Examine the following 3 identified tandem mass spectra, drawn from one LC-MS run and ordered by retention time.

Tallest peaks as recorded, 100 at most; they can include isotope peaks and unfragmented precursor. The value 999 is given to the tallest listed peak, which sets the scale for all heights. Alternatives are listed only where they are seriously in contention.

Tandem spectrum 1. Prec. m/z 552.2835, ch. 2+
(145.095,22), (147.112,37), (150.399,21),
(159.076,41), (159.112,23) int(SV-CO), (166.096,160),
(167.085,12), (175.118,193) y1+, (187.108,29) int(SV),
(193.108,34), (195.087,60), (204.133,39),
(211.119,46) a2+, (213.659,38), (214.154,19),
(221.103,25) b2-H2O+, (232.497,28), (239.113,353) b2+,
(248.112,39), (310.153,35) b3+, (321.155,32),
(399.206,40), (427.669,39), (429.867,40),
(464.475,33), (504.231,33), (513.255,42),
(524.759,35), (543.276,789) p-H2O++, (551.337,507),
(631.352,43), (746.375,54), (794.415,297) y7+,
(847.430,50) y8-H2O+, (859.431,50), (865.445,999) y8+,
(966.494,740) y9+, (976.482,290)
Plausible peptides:
  HTAGSVYNVR | 0.90

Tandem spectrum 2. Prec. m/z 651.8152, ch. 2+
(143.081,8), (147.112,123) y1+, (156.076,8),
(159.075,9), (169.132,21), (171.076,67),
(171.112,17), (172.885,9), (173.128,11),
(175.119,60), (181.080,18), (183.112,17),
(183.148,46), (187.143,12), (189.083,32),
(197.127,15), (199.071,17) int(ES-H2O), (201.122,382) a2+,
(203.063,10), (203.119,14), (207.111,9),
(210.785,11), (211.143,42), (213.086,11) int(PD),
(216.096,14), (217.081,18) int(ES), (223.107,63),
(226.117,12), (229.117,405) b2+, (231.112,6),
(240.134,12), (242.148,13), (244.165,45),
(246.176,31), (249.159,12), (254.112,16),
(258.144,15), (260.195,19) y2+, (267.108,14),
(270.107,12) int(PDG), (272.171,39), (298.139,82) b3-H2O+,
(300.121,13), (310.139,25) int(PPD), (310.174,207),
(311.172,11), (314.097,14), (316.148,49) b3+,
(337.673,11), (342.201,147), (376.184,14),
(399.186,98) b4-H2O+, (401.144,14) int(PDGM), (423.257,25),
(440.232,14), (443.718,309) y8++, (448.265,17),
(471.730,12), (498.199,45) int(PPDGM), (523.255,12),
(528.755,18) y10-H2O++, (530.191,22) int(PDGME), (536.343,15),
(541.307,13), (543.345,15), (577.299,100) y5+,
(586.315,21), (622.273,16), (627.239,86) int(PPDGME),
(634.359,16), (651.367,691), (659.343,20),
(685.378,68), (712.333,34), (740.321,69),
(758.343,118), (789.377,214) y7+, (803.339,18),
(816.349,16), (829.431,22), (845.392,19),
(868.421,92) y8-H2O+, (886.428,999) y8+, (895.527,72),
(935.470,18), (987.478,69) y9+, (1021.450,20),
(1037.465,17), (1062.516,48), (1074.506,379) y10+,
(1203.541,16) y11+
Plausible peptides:
  VESTPPDGMELK | 0.99

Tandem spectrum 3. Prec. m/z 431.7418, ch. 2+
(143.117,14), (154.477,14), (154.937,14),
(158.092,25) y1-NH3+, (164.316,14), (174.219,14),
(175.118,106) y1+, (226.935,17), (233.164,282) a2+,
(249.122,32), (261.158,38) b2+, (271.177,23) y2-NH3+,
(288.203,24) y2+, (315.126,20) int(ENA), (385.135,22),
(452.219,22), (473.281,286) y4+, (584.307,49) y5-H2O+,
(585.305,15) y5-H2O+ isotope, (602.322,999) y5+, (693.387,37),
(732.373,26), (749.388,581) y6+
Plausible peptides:
  LFENALR | 0.99

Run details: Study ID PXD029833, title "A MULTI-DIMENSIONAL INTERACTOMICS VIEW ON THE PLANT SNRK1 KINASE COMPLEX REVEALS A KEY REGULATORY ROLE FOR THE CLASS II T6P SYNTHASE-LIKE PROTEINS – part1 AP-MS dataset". Source species: Arabidopsis thaliana. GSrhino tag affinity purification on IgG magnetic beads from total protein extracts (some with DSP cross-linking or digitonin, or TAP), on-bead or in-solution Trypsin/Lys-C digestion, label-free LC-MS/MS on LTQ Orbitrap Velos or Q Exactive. For digestion, trypsin was used.